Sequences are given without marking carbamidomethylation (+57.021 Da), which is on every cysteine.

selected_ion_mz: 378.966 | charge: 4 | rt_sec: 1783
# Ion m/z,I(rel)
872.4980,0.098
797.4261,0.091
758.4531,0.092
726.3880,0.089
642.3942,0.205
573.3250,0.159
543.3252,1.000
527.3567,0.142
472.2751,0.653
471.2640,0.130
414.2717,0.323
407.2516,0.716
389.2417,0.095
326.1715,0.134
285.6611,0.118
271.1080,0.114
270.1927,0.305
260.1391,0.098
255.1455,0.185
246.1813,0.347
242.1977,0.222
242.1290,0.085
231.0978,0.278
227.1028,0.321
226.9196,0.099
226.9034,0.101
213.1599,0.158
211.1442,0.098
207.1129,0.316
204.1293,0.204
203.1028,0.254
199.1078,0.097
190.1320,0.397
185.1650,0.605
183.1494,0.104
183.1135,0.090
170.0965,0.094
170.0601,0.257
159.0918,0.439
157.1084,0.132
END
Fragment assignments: y6 at 758.45, y7 at 872.50, y8++ at 472.28, b2 at 270.19, b3 at 407.25, b3++ at 204.13, b4++ at 285.66, b3-H2O at 389.24, a2 at 242.20
Ranking: {"RLHYANNIRIDK": 0.90}
Explained intensity: 26%
Bond coverage: 5 of 11
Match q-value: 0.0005
Stretches of unproven order: R1-L2, N7-K12

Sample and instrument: The proteins underwent trypsin digestion. Spectra were acquired by HCD fragmentation; the instrument was Orbitrap Exploris 480.